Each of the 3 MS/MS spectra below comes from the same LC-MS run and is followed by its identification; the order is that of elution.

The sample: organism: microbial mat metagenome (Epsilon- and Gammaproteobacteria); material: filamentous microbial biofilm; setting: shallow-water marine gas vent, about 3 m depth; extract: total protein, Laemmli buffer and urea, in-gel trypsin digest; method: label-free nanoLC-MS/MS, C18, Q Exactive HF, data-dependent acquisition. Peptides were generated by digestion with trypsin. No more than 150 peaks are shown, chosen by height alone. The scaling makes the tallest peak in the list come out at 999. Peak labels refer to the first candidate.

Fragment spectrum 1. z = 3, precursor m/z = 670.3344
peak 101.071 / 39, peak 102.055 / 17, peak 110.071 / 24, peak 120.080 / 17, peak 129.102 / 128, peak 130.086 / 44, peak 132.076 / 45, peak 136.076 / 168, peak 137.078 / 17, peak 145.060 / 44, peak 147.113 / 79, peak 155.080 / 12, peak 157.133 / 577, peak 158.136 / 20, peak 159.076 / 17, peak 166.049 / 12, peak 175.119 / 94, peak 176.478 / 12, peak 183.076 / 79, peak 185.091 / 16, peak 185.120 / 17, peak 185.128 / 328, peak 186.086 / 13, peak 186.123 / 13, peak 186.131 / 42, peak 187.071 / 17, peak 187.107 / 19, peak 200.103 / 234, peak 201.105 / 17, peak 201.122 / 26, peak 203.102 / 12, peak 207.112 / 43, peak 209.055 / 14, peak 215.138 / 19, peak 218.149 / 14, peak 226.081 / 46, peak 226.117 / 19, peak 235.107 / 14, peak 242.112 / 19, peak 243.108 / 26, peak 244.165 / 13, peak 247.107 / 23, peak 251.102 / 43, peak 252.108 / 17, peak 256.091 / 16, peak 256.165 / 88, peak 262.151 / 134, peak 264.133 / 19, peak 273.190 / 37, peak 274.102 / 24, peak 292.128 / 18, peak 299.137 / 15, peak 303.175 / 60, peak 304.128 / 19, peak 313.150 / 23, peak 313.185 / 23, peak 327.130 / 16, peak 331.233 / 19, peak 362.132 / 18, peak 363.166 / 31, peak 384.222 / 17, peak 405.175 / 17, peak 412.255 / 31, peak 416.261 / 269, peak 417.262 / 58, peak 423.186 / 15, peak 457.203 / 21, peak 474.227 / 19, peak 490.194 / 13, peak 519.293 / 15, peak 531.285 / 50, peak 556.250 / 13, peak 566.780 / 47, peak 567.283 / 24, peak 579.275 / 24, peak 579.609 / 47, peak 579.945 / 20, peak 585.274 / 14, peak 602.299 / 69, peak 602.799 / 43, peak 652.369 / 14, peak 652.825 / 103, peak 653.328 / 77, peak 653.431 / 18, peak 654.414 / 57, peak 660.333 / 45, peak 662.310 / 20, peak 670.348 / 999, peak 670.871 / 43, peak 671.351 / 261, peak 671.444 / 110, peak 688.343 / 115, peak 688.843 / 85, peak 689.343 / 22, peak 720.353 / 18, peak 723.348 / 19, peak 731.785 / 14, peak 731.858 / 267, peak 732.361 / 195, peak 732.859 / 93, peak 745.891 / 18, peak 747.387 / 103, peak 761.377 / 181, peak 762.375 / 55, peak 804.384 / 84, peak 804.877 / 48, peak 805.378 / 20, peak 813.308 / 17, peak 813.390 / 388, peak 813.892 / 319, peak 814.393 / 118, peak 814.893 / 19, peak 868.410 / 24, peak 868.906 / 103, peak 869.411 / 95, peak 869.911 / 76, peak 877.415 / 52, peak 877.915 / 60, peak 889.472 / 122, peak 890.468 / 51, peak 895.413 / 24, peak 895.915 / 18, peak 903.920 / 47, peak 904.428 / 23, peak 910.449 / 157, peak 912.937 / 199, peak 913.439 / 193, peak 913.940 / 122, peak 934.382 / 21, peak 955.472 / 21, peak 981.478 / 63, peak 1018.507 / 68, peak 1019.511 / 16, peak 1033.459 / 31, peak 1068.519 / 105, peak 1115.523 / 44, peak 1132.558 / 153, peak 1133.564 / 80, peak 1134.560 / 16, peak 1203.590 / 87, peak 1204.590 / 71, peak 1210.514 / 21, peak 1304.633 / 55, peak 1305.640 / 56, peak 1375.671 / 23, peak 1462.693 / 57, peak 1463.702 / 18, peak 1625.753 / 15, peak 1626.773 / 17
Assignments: immonium Q (101.071), immonium E (102.055), immonium Y (136.076), immonium Y 13C (137.078), a2 (157.133), a2 13C (158.136), internal SA (159.076), y1 (175.119), b2 (185.128), internal AN (186.086), b2 13C (186.131), internal AQ (200.103), internal AQ 13C (201.105), internal YS (251.102), b3 (256.165), internal QY-CO (264.133), internal QY (292.128), y3 (303.175), internal IAQ (313.185), internal AQY (363.166), b4 (384.222), y4 (416.261), y4 13C (417.262), internal YSAT (423.186), y5 (531.285), y10++ (566.780), y10++ 13C (567.283), y11++ (602.299), y11++ 13C (602.799), y12++ (652.825), y12++ 13C (653.328), y6 (660.333), y13++ (688.343), y13++ 13C (688.843), y13++ 13C2 (689.343), y14-NH3++ (723.348), y14++ (731.858), y14++ 13C (732.361), y14++ 13C2 (732.859), y7 (761.377), y7 13C (762.375), y15-H2O++ (804.384), y15++ (813.390), y15++ 13C (813.892), y15++ 13C2 (814.393), y15++ 13C3 (814.893), y16-H2O++ (868.410), y16-NH3++ (868.906), y16-NH3++ 13C (869.411), y16-NH3++ 13C2 (869.911), y16++ (877.415), y16++ 13C (877.915), y8 (889.472), y8 13C (890.468), y17-H2O++ (903.920), y17-H2O++ 13C (904.428), y17++ (912.937), y17++ 13C (913.439), y17++ 13C2 (913.940), y9 (1018.507), y9 13C (1019.511), y10-NH3 (1115.523), y10 (1132.558), y10 13C (1133.564), y10 13C2 (1134.560), y11 (1203.590), y11 13C (1204.590), y12 (1304.633), y12 13C (1305.640), y13 (1375.671), y14 (1462.693), y14 13C (1463.702), y15 (1625.753)
Shortlist: {"AIAQYSATANEKTEDIGAR": "firm"}
Modified residues: none | Mass error: -2.4 ppm | Matched intensity: 64%

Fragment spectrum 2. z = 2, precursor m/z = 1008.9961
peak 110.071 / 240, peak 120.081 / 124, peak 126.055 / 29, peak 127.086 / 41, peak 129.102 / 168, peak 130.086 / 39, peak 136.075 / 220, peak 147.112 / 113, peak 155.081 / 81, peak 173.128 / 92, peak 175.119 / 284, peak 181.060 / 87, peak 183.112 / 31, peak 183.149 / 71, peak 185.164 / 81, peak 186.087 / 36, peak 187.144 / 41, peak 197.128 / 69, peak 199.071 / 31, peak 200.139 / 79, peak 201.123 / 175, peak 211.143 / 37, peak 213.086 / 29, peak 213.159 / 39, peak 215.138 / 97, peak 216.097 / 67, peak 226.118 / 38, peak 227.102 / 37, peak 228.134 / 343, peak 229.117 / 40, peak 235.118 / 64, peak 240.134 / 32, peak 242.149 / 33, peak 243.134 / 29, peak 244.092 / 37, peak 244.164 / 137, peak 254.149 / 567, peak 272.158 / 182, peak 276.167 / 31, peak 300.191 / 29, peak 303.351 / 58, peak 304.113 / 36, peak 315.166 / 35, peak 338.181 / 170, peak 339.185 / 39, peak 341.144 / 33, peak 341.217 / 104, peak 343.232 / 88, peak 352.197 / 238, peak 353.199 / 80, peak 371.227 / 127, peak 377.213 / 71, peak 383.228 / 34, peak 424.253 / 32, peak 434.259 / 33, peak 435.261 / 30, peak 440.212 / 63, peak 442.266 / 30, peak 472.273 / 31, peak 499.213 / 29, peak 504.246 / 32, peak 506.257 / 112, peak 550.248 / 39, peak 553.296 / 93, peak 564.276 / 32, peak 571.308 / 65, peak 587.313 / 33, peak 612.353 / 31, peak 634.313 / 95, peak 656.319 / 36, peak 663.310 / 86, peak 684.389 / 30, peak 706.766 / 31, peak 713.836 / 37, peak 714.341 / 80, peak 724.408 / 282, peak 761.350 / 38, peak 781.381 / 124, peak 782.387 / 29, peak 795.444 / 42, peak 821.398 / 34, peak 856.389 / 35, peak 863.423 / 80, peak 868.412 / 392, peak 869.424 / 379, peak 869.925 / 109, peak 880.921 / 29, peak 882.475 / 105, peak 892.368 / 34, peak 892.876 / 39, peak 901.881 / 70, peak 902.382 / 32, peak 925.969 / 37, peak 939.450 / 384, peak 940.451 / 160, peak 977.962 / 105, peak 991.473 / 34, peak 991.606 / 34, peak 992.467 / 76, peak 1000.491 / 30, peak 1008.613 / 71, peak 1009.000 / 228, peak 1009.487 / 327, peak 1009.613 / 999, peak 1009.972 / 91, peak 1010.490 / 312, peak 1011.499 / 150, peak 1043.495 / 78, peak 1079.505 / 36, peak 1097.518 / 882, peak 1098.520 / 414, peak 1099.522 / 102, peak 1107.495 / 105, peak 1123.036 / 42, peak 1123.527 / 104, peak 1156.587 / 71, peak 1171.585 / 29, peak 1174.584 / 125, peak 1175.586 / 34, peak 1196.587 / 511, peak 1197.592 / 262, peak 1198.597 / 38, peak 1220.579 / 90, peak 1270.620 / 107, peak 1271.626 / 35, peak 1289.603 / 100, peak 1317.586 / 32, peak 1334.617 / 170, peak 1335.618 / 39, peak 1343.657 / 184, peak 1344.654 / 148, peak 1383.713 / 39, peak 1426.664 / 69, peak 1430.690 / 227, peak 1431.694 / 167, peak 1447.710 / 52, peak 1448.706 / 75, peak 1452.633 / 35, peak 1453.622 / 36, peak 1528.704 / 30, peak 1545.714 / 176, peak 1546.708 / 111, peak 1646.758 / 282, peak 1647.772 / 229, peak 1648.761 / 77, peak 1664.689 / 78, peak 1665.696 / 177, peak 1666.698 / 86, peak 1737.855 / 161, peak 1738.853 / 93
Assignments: immonium F (120.081), internal SL-CO (173.128), y1 (175.119), internal SL-H2O (183.112), internal LV-CO (185.164), internal SL (201.123), internal LV (213.159), a3 (244.164), b3-H2O (254.149), b3 (272.158), y2 (276.167), internal SLV (300.191), internal TDS (304.113), a4 (343.232), b4 (371.227), y3 (377.213), b5 (472.273), y4 (506.257), y5 (634.313), b7-H2O (656.319), y6 (781.381), y6 13C (782.387), b8 (821.398), y7 (868.412), y8 (939.450), y8 13C (940.451), y9-H2O (992.467), prec++ (1009.000), y10-H2O (1079.505), y10 (1097.518), y10 13C (1098.520), y10 13C2 (1099.522), y11 (1196.587), y11 13C (1197.592), y11 13C2 (1198.597), y12 (1343.657), y12 13C (1344.654), y13 (1430.690), y13 13C (1431.694), y14 (1545.714), y14 13C (1546.708), y15 (1646.758), y15 13C (1647.772), y15 13C2 (1648.761)
Shortlist: {"ASLVTDSFVSAASFQETTR": "firm"}
Modified residues: none | Mass error: -1.2 ppm | Matched intensity: 45%

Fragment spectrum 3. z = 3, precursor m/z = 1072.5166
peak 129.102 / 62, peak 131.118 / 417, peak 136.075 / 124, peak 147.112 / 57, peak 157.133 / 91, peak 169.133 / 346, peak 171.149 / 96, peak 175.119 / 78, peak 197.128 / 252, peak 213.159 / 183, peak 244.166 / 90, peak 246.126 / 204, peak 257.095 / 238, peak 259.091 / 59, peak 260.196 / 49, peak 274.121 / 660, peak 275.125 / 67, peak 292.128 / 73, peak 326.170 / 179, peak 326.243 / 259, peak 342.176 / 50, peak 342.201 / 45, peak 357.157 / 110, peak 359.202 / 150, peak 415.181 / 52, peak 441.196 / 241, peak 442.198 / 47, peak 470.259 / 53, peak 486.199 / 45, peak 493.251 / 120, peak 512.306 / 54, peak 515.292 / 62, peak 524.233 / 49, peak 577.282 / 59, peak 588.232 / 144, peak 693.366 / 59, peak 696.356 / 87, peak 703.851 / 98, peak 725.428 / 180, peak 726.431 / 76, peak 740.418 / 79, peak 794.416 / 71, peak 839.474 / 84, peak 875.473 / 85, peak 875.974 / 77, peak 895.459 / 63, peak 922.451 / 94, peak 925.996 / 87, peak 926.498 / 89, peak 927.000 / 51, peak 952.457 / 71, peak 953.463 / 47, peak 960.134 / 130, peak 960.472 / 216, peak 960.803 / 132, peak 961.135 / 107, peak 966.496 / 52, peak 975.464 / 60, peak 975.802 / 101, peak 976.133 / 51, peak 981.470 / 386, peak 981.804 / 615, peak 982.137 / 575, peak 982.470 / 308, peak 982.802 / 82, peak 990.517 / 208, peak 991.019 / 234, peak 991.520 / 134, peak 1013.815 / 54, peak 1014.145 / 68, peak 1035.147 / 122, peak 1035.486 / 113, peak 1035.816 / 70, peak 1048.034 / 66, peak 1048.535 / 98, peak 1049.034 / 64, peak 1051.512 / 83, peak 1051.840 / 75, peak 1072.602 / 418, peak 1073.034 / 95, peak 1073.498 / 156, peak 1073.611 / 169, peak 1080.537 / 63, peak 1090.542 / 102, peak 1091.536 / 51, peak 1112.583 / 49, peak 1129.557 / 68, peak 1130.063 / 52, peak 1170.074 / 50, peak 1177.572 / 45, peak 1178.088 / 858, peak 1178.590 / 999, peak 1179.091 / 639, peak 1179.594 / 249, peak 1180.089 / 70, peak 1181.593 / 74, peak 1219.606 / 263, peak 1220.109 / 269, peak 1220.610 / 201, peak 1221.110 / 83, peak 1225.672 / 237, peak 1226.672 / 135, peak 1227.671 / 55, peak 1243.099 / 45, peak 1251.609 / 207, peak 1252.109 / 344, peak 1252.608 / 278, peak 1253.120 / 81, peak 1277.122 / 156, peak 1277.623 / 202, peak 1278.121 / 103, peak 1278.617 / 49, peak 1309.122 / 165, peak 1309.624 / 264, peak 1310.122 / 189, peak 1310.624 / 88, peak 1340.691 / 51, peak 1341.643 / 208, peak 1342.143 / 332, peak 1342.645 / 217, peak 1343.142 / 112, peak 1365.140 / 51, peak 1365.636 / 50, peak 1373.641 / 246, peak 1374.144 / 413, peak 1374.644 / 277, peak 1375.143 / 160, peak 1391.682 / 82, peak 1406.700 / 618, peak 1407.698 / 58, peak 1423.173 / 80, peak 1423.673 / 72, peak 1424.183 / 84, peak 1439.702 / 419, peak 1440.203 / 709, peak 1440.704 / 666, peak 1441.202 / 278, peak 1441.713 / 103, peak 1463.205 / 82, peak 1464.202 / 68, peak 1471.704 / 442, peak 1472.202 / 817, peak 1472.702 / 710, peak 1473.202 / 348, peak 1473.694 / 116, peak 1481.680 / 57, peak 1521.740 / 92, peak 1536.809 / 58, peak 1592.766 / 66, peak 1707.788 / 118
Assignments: immonium Y (136.075), y1 (175.119), a2 (246.126), b2 (274.121), b2 13C (275.125), internal PVE (326.170), y3-NH3 (342.176), internal C(+57.02)PV (357.157), y3 (359.202), internal PVED (441.196), internal PVED 13C (442.198), internal C(+57.02)PVE (486.199), y5 (515.292), internal PVEDM(+15.99) (588.232), y7 (725.428), y7 13C (726.431), y8 (839.474), y16++ (875.473), y16++ 13C (875.974), y17++ (925.996), y17++ 13C (926.498), y17++ 13C2 (927.000), y26+++ (981.470), y26+++ 13C (981.804), y26+++ 13C2 (982.137), y26+++ 13C3 (982.470), y18++ (990.517), y18++ 13C (991.019), y18++ 13C2 (991.520), y19++ (1048.034), y19++ 13C (1048.535), y19++ 13C2 (1049.034), y10 (1112.583), y20++ (1129.557), y20++ 13C (1130.063), y21++ (1178.088), y21++ 13C (1178.590), y21++ 13C2 (1179.091), y21++ 13C3 (1179.594), y22-CH4SO++ (1219.606), y22-CH4SO++ 13C (1220.109), y22-CH4SO++ 13C2 (1220.610), y22-CH4SO++ 13C3 (1221.110), y11 (1225.672), y11 13C (1226.672), y11 13C2 (1227.671), y22-NH3++ (1243.099), y22++ (1251.609), y22++ 13C (1252.109), y22++ 13C2 (1252.608), y22++ 13C3 (1253.120), y23-CH4SO++ (1277.122), y23-CH4SO++ 13C (1277.623), y23-CH4SO++ 13C2 (1278.121), y23-CH4SO++ 13C3 (1278.617), y23++ (1309.122), y23++ 13C (1309.624), y23++ 13C2 (1310.122), y23++ 13C3 (1310.624), y12 (1340.691), y24-CH4SO++ (1341.643), y24-CH4SO++ 13C (1342.143), y24-CH4SO++ 13C2 (1342.645), y24-CH4SO++ 13C3 (1343.142), y24++ (1373.641), y24++ 13C (1374.144), y24++ 13C2 (1374.644), y24++ 13C3 (1375.143), y25++ (1423.173), y25++ 13C (1423.673), y25++ 13C2 (1424.183), y26-CH4SO++ (1439.702), y26-CH4SO++ 13C (1440.203), y26-CH4SO++ 13C2 (1440.704), y26-CH4SO++ 13C3 (1441.202), y26++ (1471.704), y26++ 13C (1472.202), y26++ 13C2 (1472.702), y26++ 13C3 (1473.202), y14 (1536.809)
Shortlist: {"IC(+57.02)PVEDM(+15.99)PYDETGRPVDIC(+57.02)LNPLGVPSR": "good"}
Modified residues: carbamidomethylation on C2, oxidation on M7 and carbamidomethylation on C19 | Mass error: +5.7 ppm | Matched intensity: 71%